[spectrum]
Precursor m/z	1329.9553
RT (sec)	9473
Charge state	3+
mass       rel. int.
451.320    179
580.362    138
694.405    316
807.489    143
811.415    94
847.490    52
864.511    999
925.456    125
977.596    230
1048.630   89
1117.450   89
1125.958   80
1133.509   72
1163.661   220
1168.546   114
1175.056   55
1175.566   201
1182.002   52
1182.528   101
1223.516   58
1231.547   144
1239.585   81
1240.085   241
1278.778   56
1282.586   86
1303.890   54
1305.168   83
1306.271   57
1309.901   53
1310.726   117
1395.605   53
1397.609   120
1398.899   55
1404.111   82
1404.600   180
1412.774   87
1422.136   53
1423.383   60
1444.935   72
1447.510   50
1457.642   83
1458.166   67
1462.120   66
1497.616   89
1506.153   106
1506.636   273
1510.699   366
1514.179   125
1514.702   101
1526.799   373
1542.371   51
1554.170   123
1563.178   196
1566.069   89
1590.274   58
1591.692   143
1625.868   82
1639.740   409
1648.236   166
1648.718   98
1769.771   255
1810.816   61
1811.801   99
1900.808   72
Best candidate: (+304.21)-EETFNNENDIEGNT(+79.97)EEIVDTFDALGLNEK(+304.21)
Assignment confidence: 99%
Elemental formula: C155[13C]14H262N37[15N]4O67P
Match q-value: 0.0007
Source protein: RNA helicase (PF3D7_1468700, Q8IKF0)
Residues: 5-33
Species: Plasmodium falciparum
Precursor neutral mass: 3986.844 Da
Residues whose order the peaks leave open: E1-F4, N6-E7, G12-N13, T14-I17, D19-T20
Assigned peaks: y1+ 451.32 | y2+ 580.36 | y3+ 694.41 | y4+ 807.49 | b4+ 811.42 | y5-NH3+ 847.49 | y5+ 864.51 | b5+ 925.46 | y6+ 977.60 | y7+ 1048.63 | y8+ 1163.66 | b7+ 1168.55 | y18++ 1175.06 | y19++ 1239.59 | b8+ 1282.59 | y9+ 1310.73 | b9+ 1397.61 | b10+ 1510.70 | y11+ 1526.80 | y12+ 1625.87 | b11+ 1639.74 | b13+ 1810.82

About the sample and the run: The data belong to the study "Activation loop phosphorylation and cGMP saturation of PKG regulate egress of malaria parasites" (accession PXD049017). Source species: Plasmodium falciparum 3D7. Recorded for this sample: strain: 3D7; material: schizonts; treatment: compound 2 for 2 h then washout for 15 min; extract: phosphopeptides (SMOAC TiO2 and Fe-NTA), high pH reversed-phase fraction; tmt mix: PKG-GFP control, pkg T695A and pkg T695E lines (rapamycin treated), 3 biological x 2 technical replicates; fraction: 4. The proteins underwent trypsin digestion. Spectra were recorded on Orbitrap Eclipse using CID fragmentation.